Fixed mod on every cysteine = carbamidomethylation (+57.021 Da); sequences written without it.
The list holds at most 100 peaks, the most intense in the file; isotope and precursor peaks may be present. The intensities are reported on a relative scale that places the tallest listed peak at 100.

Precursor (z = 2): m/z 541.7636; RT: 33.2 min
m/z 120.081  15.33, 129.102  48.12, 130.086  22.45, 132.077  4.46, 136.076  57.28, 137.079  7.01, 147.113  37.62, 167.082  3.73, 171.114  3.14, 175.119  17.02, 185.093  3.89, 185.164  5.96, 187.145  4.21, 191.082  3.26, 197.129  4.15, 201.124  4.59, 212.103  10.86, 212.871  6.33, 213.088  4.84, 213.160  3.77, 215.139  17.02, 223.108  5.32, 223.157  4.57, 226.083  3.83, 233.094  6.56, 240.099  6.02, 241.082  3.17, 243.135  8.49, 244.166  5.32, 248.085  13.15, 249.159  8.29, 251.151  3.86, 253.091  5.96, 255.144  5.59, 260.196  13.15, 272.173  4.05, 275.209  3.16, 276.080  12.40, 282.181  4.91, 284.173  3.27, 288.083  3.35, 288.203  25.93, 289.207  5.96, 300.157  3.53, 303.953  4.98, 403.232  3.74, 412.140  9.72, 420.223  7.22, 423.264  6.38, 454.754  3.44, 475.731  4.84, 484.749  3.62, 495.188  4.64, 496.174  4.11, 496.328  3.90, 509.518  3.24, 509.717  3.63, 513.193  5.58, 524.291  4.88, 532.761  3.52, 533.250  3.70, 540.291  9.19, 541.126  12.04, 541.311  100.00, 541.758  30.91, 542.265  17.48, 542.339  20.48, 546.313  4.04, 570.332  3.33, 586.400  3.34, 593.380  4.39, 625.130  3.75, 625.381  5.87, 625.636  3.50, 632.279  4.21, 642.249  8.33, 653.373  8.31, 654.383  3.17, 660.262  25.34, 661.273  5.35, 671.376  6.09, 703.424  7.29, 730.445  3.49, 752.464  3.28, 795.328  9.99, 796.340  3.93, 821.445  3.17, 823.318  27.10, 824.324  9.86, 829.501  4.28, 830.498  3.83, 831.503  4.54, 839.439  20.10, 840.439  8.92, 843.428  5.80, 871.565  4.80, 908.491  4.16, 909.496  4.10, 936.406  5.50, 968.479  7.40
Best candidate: QEGDT(-h2o)FYIK
Estimated probability: 0.50
Competing matches: QEGD(-h2o)TFYIK (confidence 0.25); QE(-h2o)GDTFYIK (confidence 0.15)
Organism: Homo sapiens; Precursor neutral mass: 1081.513 Da
Ion assignments under the best match: 147.113 -> y1, 260.196 -> y2, 423.264 -> y3, 570.332 -> y4, 653.373 -> y5, 513.193 -> b5, 660.262 -> b6, 823.318 -> b7, 936.406 -> b8, 129.102 -> y1-18, 130.086 -> y1-17, 240.099 -> b2-18, 241.082 -> b2-17, 412.140 -> b4-18, 495.188 -> b5-18, 496.174 -> b5-17, 642.249 -> b6-18, 795.328 -> a7, 532.761 -> parent-18(2+), 533.250 -> parent-17(2+), 541.758 -> parent(2+), 120.081 -> imm(F), 136.076 -> imm(Y), 137.079 -> imm(Y) iso1, 654.383 -> y5 iso1, 824.324 -> b7 iso1

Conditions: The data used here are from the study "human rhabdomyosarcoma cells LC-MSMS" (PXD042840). The sample was taken from Homo sapiens. The sample: run type: blank. Digestion: trypsin. Instrument: Q Exactive HF, HCD.